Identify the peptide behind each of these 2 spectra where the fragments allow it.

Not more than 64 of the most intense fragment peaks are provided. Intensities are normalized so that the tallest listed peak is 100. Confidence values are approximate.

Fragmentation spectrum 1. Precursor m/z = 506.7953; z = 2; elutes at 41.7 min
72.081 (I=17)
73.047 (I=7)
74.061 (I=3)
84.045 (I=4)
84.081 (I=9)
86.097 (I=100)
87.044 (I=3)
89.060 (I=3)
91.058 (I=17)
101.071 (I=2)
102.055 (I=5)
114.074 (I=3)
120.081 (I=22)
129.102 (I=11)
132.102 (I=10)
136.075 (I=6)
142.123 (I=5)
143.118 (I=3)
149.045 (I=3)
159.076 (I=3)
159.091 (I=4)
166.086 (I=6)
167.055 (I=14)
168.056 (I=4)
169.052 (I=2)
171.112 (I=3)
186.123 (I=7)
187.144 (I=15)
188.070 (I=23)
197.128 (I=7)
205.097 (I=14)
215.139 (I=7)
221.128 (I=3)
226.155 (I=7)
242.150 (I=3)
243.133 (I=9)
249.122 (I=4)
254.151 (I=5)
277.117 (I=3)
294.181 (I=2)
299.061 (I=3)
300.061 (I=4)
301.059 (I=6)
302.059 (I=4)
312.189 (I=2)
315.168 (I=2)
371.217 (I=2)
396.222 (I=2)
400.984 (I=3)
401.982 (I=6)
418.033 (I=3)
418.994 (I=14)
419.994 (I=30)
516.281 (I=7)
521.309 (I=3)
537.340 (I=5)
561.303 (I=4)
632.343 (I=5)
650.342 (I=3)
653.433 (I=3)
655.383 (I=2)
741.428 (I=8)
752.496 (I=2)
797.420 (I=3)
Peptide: GTIPKPTLW
Reliability: 60%
Alternative assignments: GTLPKPTLW, probability 35%
These differ only by I and L, which have the same mass.
Annotation (top candidate):
| m/z | ion |
|---|---|
| 205.097 | y1 +W |
| 516.281 | y4 +PTL |
| 741.428 | y6 +PK |
| 371.217 | y6++ |
| 159.076 | b2 +GT |
| 254.151 | b3-H2O |
| 294.181 | internal-TIP-H2O |
| 312.189 | internal-TIP |
| 537.340 | internal-PKPTL |
| 74.061 | Imm-T |
| 84.081 | Imm-K-NH3 |
| 86.097 | Imm-L/I |
| 159.091 | Imm-W |

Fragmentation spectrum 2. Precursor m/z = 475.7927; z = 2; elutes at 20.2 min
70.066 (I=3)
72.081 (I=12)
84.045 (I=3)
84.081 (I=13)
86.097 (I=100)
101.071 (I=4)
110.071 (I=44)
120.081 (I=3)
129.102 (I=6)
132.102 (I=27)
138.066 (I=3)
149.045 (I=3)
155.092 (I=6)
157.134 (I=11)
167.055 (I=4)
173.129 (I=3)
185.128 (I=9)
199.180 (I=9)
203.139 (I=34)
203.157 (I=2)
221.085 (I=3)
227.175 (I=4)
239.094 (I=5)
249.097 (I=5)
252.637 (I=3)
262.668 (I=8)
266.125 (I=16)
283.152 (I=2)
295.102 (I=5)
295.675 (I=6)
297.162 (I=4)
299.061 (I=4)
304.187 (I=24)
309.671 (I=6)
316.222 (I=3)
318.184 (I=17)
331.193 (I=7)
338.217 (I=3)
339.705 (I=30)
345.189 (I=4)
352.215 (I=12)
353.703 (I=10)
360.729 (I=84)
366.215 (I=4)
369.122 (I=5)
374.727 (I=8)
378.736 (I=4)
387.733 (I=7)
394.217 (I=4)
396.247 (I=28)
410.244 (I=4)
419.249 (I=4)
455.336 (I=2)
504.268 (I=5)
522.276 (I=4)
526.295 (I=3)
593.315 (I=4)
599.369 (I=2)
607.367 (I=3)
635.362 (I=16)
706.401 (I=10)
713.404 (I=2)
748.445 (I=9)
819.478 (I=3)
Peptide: HQKQLIAL
Reliability: 65%
Alternative assignments: HQKQLLAL, probability 35%
These differ only by I and L, which have the same mass.
Annotation (top candidate):
| m/z | ion |
|---|---|
| 132.102 | y1 +L |
| 203.139 | y2 +A |
| 316.222 | y3 +I |
| 266.125 | b2 +HQ |
| 394.217 | b3 +K |
| 522.276 | b4 +Q |
| 635.362 | b5 +L |
| 318.184 | b5++ |
| 748.445 | b6 +I |
| 374.727 | b6++ |
| 819.478 | b7 +A |
| 410.244 | b7++ |
| 185.128 | y2-H2O |
| 249.097 | b2-NH3 |
| 504.268 | b4-H2O |
| 252.637 | b4-H2O++ |
| 309.671 | b5-NH3++ |
| 607.367 | a5 |
| 199.180 | internal-LI-CO |
| 227.175 | internal-LI |
| 84.045 | Imm-Q-NH3 |
| 84.081 | Imm-K-NH3 |
| 86.097 | Imm-L/I |
| 101.071 | Imm-Q |
| 110.071 | Imm-H |

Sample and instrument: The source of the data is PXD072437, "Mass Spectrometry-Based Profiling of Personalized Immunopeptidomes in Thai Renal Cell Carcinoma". The sample originates from Homo sapiens. The spectra come from peptides that were not subjected to protease digestion. Measured on Q Exactive HF.